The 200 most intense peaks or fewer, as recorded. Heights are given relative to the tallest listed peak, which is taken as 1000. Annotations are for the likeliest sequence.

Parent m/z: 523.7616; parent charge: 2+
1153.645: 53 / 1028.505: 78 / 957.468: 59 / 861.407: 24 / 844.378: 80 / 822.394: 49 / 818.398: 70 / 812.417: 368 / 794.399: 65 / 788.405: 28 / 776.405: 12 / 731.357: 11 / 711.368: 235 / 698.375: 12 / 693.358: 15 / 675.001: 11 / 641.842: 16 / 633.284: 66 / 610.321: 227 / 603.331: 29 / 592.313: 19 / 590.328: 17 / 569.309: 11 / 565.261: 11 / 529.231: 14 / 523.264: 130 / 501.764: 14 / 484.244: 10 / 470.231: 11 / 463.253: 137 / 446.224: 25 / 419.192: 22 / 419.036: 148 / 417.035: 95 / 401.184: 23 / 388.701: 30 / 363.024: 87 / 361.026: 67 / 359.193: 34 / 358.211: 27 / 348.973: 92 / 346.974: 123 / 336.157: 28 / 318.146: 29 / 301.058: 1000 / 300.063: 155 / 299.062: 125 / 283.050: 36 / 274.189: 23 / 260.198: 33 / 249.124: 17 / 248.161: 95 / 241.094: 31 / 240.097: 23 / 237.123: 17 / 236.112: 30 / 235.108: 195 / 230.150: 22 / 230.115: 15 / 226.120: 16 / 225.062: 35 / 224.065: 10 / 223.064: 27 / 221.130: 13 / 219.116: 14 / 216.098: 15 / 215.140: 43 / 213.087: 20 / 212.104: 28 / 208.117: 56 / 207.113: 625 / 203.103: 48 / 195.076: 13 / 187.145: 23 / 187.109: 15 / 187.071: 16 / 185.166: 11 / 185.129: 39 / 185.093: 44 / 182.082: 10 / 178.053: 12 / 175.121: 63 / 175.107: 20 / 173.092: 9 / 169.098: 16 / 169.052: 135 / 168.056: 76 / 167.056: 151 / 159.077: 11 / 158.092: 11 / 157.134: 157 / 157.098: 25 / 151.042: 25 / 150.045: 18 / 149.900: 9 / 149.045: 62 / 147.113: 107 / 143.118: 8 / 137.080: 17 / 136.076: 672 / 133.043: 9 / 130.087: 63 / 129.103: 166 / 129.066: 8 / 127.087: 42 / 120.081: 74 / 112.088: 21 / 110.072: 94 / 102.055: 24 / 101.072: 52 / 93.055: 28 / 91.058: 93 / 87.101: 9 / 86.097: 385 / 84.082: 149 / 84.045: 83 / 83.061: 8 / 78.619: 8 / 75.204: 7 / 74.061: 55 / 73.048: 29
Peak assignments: 74.061 imm. T, 84.045 imm. Q-NH3, 84.082 imm. K-NH3, 101.072 imm. Q, 120.081 imm. F, 129.103 y1-H2O, 130.087 y1-NH3, 136.076 imm. Y, 137.080 imm. Y isotope, 147.113 y1, 207.113 a2, 208.117 a2 isotope, 230.150 y2-H2O, 235.108 b2, 236.112 b2 isotope, 248.161 y2, 318.146 b3-H2O, 336.157 b3, 358.211 y3-H2O, 359.193 y3-NH3, 419.192 b4-H2O, 446.224 y4-NH3, 463.253 y4, 592.313 y5-H2O, 610.321 y5, 693.358 y6-H2O, 711.368 y6, 794.399 y7-H2O, 812.417 y7, 957.468 y8-H2O
Putative IDs:
- AYTTFSQTK - 99%
PTMs: none | Molecular formula: C47H71N11O16 | Bond coverage: 6 of 8 | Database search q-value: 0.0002 | Observed mass: 1045.509 Da | Order taken from the database: A1-Y2, S6-Q7

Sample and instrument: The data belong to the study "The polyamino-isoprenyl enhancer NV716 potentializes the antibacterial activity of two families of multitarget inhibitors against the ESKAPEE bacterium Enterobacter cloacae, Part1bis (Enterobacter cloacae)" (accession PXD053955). The material is from Enterobacter cloacae. Sample details: strain: ATCC 23355; material: cell lysate; extract: streptavidin enrichment of click-labelled proteins. The peptides result from digestion with trypsin. These spectra were measured on Q Exactive Plus. Where isotope peaks gave a fragment's charge, it was converted to its singly charged m/z.